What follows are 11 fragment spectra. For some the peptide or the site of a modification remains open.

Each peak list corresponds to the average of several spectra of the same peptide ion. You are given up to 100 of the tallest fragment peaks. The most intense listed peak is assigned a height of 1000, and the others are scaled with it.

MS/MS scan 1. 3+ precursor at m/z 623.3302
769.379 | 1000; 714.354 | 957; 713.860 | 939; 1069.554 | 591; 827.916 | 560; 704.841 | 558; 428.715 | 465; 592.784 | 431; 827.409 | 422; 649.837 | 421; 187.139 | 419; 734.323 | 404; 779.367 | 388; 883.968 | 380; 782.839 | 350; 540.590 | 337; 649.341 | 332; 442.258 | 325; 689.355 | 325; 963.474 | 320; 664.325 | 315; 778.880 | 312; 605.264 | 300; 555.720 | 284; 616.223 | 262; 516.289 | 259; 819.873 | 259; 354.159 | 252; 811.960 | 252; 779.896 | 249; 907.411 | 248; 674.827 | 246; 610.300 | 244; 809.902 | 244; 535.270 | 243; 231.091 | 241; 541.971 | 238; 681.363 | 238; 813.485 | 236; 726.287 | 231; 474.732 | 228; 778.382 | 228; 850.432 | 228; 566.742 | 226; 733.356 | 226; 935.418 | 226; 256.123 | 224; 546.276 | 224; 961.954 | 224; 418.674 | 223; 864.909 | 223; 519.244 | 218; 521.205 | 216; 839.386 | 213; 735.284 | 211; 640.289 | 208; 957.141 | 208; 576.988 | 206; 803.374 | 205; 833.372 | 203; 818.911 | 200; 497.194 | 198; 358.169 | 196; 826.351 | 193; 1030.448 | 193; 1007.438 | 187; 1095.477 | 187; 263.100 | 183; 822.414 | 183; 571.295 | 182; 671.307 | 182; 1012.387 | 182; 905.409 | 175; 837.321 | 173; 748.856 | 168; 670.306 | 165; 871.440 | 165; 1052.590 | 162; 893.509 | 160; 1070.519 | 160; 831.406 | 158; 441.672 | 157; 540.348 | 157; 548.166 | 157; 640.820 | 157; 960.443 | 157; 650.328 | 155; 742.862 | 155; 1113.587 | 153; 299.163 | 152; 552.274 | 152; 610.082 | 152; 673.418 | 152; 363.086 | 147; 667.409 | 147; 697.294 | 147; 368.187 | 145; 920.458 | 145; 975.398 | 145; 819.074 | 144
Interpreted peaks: 673.418: y7; 1069.554: y11; 535.270: y11^2; 592.784: y12^2; 649.341: y13^2; 713.860: y14^2; 827.409: y16^2; 883.968: y17^2; 442.258: b4; 571.295: b5; 769.379: b15^2; 640.820: y13-17^2; 704.841: y14-18^2; 818.911: y16-17^2; 674.827: b13-17^2; 187.139: a2; 649.837: y13^2 isotope; 650.328: y13^2 2nd isotope; 714.354: y14^2 isotope; 827.916: y16^2 isotope
Putative IDs:
#1 TLVQELDSDGHAVATALK, probability 90%
Order not shown by the fragments: V3-Q4, S8-H11, A12-T15, A16-K18

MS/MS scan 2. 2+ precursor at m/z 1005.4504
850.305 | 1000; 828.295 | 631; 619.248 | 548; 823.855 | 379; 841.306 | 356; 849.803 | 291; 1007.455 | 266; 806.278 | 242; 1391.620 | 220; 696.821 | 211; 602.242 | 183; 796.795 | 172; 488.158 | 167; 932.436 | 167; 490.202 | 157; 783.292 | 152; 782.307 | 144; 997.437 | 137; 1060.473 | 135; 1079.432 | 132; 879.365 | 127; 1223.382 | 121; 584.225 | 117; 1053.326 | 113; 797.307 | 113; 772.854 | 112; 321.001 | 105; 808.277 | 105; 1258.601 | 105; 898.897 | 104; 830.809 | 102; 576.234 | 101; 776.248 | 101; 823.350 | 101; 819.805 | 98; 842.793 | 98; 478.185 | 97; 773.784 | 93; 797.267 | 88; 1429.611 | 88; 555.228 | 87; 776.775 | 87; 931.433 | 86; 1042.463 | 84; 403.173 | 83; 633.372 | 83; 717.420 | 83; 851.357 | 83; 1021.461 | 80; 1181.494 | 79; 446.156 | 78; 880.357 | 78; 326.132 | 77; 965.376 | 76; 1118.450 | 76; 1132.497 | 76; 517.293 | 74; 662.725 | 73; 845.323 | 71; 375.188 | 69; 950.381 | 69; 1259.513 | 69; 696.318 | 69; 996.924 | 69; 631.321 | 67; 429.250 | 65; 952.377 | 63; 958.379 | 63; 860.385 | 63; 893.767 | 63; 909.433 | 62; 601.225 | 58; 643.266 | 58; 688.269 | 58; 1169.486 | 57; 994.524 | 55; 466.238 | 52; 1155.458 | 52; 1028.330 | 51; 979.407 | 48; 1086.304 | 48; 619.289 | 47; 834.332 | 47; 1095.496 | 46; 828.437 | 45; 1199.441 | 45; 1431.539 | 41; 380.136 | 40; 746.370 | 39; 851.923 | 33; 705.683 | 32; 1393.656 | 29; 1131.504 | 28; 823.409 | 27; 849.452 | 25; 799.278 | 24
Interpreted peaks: 517.293: y4; 631.321: y5; 746.370: y6; 860.385: y7; 931.433: y8; 1060.473: y9; 1131.504: y10; 1391.620: y12; 696.318: y12^2; 403.173: b4; 490.202: b5; 619.248: b6; 879.365: b8; 950.381: b9; 1079.432: b10; 1042.463: y9-18; 909.433: y16-18^2; 601.225: b6-18; 1132.497: b11-18; 851.357: a8; 996.924: p-17^2; 880.357: b8 isotope; 997.437: p-17^2 isotope
Putative IDs:
#1 SSDLSEPYAEANN[+0.9840]NEIQK, probability 60%
#2 SSDLSEPYAEAN[+0.9840]NNEIQK, probability 25%
#3 SSDLSEPYAEANNN[+0.9840]EIQK, probability 10%

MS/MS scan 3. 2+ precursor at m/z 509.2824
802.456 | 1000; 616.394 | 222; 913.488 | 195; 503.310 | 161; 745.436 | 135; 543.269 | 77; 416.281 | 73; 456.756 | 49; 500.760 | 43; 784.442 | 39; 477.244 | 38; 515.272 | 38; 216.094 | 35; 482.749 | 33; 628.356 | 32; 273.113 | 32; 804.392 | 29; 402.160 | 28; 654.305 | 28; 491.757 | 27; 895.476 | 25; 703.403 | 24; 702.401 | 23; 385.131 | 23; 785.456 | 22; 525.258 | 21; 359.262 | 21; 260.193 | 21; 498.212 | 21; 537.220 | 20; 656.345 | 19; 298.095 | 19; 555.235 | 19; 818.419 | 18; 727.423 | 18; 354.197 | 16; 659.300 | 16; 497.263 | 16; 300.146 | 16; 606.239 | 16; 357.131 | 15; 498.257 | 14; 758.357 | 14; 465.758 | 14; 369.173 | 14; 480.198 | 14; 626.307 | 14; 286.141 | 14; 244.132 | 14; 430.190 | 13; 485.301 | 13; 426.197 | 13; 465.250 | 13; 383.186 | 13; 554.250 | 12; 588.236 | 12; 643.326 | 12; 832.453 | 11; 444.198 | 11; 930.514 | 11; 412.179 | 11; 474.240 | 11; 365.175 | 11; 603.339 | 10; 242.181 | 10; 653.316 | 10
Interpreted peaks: 260.193: y2; 359.262: y3; 416.281: y4; 503.310: y5; 616.394: y6; 745.436: y7; 802.456: y8; 930.514: y9; 465.758: y9^2; 216.094: b2; 273.113: b3; 402.160: b4; 659.300: b7; 758.357: b8; 242.181: y2-18; 485.301: y5-18; 727.423: y7-18; 784.442: y8-18; 913.488: y9-17; 456.756: y9-18^2; 385.131: b4-17; 498.212: b5-17; 500.760: p-17^2; 300.146: int(GEL); 785.456: y8-18 isotope
Putative IDs:
#1 SQGELSGVLK, probability 99%
Order not shown by the fragments: L9-K10

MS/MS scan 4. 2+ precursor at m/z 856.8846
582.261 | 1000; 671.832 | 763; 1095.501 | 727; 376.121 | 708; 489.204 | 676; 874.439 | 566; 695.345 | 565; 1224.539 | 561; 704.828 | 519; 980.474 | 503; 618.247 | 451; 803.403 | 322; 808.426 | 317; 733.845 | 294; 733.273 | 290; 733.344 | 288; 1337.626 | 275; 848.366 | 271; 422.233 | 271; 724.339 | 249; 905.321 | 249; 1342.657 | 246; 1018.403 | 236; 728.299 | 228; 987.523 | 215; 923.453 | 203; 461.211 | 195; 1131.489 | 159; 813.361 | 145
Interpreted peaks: 422.233: y3; 582.261: y4; 695.345: y5; 808.426: y6; 923.453: y7; 980.474: y8; 1095.501: y9; 1224.539: y10; 1337.626: y11; 733.344: y12^2; 813.361: y13^2; 376.121: b3; 489.204: b4; 618.247: b5; 733.273: b6; 905.321: b8; 1018.403: b9; 1131.489: b10; 724.339: y12-18^2; 461.211: a4; 848.366: p-17^2; 733.845: y12^2 isotope
Putative IDs:
#1 SC[+57.0215]QLEDGDIIC[+57.0215]FQK, probability 99%
Order not shown by the fragments: F12-K14

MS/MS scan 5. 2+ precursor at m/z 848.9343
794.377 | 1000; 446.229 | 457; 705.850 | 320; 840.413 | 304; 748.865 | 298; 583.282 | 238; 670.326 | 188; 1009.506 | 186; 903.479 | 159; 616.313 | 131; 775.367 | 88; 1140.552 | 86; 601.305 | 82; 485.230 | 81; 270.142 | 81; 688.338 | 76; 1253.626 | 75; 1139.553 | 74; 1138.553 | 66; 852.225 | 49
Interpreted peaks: 446.229: y4; 583.282: y5; 794.377: y7; 1009.506: y9; 1138.553: y10; 748.865: y14^2; 688.338: b7; 775.367: b8; 903.479: b9; 270.142: b3-18; 670.326: b7-18; 840.413: p-17^2; 1139.553: y10 isotope; 1140.552: y10 2nd isotope
Putative IDs:
#1 SLSLSAESKPNHPSSR, probability 90%
Order not shown by the fragments: S1-L2, S3-A6, P10-N11, P13-R16

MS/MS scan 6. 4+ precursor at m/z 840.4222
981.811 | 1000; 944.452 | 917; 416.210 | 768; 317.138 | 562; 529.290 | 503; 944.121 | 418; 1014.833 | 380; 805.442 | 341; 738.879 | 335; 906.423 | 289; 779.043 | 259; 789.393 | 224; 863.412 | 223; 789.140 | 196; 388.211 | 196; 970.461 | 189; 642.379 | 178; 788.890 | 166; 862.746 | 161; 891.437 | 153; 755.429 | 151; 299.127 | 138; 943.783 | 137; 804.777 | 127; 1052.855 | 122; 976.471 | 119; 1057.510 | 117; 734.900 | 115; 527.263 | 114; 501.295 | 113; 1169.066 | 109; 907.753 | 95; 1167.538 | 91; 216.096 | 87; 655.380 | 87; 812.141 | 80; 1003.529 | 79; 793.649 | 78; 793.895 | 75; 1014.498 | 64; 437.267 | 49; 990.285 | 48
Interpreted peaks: 755.429: y7; 1167.538: y10; 970.461: y18^2; 779.043: y22^3; 862.746: y24^3; 944.121: y26^3; 981.811: y27^3; 1057.510: y29^3; 317.138: b3; 416.210: b4; 529.290: b5; 642.379: b6; 738.879: b14^2; 906.423: b17^2; 1014.833: b28^3; 299.127: b3-18; 388.211: a4; 501.295: a5; 216.096: int(SQ); 944.452: y26^3 isotope
Putative IDs:
#1 TSQVIIMNHPGQIGN[+0.9840]GYAPVLDC[+57.0215]HTSHIAVK, probability 85%
#2 none of these, probability 15%
Order not shown by the fragments: T1-S2, N8-H9, P10-I13, N15-Y17, A18-L21, D22-H24, T25-I28, A29-K31

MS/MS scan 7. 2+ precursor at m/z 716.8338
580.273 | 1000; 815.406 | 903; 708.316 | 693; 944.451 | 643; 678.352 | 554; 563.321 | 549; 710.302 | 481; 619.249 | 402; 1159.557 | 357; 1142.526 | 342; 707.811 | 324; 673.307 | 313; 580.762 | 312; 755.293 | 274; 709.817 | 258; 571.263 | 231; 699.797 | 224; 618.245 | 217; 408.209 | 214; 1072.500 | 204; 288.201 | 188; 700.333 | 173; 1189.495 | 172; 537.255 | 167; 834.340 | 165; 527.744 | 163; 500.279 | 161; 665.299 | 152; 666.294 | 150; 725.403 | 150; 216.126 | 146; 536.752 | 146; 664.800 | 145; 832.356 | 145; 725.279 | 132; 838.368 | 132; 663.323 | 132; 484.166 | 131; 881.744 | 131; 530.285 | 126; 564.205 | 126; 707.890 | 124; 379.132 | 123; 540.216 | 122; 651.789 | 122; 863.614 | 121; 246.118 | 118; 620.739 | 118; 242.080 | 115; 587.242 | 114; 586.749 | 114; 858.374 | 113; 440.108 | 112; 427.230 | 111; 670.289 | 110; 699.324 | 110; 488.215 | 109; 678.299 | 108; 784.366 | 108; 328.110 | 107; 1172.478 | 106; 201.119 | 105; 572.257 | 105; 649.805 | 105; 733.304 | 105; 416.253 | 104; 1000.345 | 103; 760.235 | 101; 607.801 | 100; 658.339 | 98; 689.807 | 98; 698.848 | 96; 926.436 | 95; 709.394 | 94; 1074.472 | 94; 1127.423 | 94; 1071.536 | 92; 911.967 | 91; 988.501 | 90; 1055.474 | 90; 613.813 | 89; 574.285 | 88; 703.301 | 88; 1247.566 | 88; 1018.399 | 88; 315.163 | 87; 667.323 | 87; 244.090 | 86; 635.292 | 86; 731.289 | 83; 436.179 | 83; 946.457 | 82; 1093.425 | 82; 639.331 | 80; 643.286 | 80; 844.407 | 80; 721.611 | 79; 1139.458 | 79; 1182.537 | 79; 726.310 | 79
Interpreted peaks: 288.201: y2; 416.253: y3; 563.321: y4; 678.352: y5; 815.406: y6; 408.209: y6^2; 944.451: y7; 1072.500: y8; 536.752: y8^2; 1159.557: y9; 580.273: y9^2; 673.307: y10^2; 618.245: b5; 755.293: b6; 926.436: y7-18; 1055.474: y8-17; 527.744: y8-18^2; 1142.526: y9-17; 571.263: y9-18^2; 664.800: y10-17^2; 1000.345: b8-17; 1127.423: b9-18; 246.118: a2; 707.811: p-18^2; 708.316: p-17^2; 537.255: y8^2 isotope; 665.299: y10-17^2 isotope
Putative IDs:
#1 SWSQEHDFQLR, probability 99%
Order not shown by the fragments: L10-R11

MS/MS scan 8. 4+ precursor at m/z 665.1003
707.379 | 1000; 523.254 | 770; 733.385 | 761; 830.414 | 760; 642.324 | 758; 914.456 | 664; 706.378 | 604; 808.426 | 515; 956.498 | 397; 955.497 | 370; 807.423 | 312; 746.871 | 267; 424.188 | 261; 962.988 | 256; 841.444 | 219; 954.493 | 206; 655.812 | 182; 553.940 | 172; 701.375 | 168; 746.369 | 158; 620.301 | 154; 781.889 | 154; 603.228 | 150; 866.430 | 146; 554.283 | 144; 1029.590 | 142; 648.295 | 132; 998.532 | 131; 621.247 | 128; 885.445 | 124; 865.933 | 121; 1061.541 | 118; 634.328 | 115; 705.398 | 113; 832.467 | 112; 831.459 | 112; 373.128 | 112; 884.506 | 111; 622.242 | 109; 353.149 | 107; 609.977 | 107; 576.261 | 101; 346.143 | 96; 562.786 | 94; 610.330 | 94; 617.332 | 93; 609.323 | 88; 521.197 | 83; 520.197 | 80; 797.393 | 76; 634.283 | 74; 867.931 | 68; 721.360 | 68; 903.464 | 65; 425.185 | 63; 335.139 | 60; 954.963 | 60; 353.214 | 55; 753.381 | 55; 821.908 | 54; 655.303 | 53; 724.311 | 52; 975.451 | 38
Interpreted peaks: 724.311: y6; 746.369: y13^2; 781.889: y14^2; 830.414: y15^2; 553.940: y15^3; 865.933: y16^2; 914.456: y17^2; 609.977: y17^3; 962.988: y18^2; 642.324: y18^3; 353.149: b3; 424.188: b4; 523.254: b5; 620.301: b6; 733.385: b7; 998.532: b10; 821.908: y15-17^2; 335.139: b3-18; 705.398: a7; 520.197: int(QFED); 425.185: b4 isotope; 554.283: y15^3 isotope; 746.871: y13^2 isotope; 866.430: y16^2 isotope
Putative IDs:
#1 SHQAVPLPPAPASSVRPLQFEDTGR, probability 90%
Order not shown by the fragments: S1-Q3, S13-Q19, F20-R25

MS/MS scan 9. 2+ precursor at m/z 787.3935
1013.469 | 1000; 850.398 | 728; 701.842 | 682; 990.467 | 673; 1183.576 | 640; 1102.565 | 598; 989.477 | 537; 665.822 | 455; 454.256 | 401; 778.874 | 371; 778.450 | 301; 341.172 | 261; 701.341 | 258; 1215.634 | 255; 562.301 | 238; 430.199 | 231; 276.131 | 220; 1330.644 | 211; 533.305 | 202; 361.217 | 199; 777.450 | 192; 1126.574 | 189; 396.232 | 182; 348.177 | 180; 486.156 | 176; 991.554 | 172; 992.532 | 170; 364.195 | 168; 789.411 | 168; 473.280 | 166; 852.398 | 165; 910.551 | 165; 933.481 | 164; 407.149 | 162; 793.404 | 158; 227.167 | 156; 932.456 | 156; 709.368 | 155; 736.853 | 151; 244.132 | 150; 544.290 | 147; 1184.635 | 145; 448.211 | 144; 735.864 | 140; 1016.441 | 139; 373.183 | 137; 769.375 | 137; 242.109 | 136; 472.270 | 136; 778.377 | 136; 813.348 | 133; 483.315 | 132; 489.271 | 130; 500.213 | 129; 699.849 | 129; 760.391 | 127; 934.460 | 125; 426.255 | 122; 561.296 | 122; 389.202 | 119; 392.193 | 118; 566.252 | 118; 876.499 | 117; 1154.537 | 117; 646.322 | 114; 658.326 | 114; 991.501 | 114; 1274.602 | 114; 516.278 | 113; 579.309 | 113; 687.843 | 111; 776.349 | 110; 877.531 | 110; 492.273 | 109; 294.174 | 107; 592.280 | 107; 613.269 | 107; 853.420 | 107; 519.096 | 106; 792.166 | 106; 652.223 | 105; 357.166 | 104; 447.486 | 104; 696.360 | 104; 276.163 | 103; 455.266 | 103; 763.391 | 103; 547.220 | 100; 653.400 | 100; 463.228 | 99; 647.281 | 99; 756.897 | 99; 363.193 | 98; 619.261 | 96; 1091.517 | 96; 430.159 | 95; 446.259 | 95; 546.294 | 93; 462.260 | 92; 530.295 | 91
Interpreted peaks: 646.322: y5; 793.404: y6; 850.398: y7; 1013.469: y8; 1126.574: y9; 1183.576: y10; 592.280: y10^2; 1330.644: y11; 665.822: y11^2; 701.341: y12^2; 736.853: y13^2; 244.132: b3; 448.211: b5; 561.296: b6; 776.349: y6-17; 373.183: b4-18; 430.199: b5-18; 533.305: a6; 778.377: p-18^2; 778.874: p-17^2; 276.131: int(AFG); 500.213: int(NHFT)
Putative IDs:
#1 TAAFGLYGFNHFTK, probability 99%
Order not shown by the fragments: N10-K14

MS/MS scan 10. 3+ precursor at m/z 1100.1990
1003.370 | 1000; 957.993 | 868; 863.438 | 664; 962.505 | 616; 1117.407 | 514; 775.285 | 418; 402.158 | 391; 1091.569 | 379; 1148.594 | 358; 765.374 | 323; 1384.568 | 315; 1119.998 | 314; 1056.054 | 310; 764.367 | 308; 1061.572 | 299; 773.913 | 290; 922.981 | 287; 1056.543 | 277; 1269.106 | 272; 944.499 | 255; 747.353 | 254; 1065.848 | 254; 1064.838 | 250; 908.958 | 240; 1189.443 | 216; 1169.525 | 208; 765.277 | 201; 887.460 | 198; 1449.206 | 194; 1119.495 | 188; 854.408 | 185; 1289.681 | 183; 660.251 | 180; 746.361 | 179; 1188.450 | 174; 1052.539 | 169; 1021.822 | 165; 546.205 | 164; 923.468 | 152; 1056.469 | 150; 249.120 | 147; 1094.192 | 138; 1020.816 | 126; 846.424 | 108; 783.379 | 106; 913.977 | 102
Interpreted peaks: 402.158: y3; 546.205: y5; 660.251: y6; 775.285: y7; 1003.370: y9; 1117.407: y10; 1188.450: y11; 1384.568: y13; 1119.495: y21^2; 249.120: b2; 764.367: b7; 863.438: b8; 962.505: b9; 1061.572: b10; 1289.681: b12; 773.913: b14^2; 957.993: b18^2; 1056.054: b20^2; 1091.569: b21^2; 1148.594: b22^2; 1449.206: b28^2; 746.361: b7-18; 944.499: b9-18; 1094.192: p-18^3; 1056.543: b20^2 isotope; 1119.998: y21^2 isotope; 1189.443: y11 isotope
Putative IDs:
#1 TFLTSDVVVVDIKEPEAAPVANPMDNSGYGY, probability 99%
Order not shown by the fragments: T1-F2, L3-V7, D11-I12, K13-E14, P15-A18, P19-V20, P23-M24, S27-G28, Y29-Y31

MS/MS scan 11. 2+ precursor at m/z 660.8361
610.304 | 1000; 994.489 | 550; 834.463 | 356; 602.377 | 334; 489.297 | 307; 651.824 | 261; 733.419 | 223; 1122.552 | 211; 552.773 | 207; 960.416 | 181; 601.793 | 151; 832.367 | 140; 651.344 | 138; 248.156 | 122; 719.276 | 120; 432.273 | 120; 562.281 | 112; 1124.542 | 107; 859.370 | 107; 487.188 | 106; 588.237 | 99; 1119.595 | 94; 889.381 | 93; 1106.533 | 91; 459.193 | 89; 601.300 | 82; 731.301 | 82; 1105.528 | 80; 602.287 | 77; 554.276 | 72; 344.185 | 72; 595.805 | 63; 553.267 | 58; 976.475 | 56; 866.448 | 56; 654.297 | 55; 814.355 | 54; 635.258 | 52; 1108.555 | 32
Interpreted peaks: 248.156: y2; 432.273: y4; 489.297: y5; 602.377: y6; 733.419: y7; 834.463: y8; 994.489: y9; 1122.552: y10; 610.304: y11^2; 487.188: b4; 588.237: b5; 719.276: b6; 832.367: b7; 889.381: b8; 960.416: b9; 976.475: y9-18; 1105.528: y10-17; 552.773: y10-18^2; 553.267: y10-17^2; 601.300: y11-18^2; 601.793: y11-17^2; 814.355: b7-18; 459.193: a4; 651.824: p-18^2; 731.301: int(PQC[+57.0215]TML); 602.287: y11-17^2 isotope; 1106.533: y10-17 isotope
Putative IDs:
#1 TPQC[+57.0215]TMLGALTK, probability 99%
Order not shown by the fragments: T11-K12

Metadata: The sample derives from Zea mays. The experiment used CID for fragmentation.